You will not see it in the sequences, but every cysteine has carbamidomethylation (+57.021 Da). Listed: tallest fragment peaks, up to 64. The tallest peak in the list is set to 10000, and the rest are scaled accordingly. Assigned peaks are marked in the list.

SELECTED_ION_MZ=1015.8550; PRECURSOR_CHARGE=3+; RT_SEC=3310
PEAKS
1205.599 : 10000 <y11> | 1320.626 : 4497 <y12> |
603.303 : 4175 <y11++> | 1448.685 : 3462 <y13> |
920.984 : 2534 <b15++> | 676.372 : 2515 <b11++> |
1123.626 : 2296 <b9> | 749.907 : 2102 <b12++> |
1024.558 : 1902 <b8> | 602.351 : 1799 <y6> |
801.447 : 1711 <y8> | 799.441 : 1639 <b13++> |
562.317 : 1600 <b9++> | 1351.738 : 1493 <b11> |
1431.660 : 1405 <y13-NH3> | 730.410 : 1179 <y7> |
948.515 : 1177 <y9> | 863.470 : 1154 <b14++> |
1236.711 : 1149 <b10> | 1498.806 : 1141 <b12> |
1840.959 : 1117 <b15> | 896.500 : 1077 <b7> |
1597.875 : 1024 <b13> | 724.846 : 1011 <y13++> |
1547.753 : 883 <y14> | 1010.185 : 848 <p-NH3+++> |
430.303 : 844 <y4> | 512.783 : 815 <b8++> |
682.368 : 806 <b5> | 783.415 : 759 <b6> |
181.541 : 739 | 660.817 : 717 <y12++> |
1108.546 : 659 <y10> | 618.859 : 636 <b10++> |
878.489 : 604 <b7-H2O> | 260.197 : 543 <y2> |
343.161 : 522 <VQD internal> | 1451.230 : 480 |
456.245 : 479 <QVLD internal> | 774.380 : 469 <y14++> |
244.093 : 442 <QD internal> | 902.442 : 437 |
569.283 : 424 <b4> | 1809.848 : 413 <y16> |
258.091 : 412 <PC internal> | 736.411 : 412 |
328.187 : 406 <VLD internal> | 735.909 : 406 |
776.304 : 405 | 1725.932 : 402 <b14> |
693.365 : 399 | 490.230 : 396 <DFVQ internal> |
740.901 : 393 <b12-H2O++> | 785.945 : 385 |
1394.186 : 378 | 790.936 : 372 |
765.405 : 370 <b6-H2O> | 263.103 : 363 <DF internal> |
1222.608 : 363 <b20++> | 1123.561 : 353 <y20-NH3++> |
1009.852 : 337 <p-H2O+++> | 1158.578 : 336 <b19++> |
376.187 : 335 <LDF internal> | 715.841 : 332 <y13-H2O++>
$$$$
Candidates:
1) LW(kyn)HQLTLQVLDFVQDPCFAQGDGLIK (prob. 85%)
Modifications: oxidation to kynurenine on W2; Molecular formula: C139H213N35O40S; Calculated mass: 3044.5430 Da; Mass error: +0.1 ppm; Intensity explained: 94%; Protein's organism: Homo sapiens; Precursor neutral mass: 3044.543 Da; Stretches of unproven order: L1-Q4, G21-D22, G23-L24, I25-K26

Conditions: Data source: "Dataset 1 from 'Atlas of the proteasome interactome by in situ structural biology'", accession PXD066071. Sample organism: Homo sapiens. Conditions of this sample: treatment: in situ SDA crosslinking with UV; fraction: SEC fraction 5. The enzyme used for digestion was trypsin. Acquisition was done on Orbitrap Eclipse.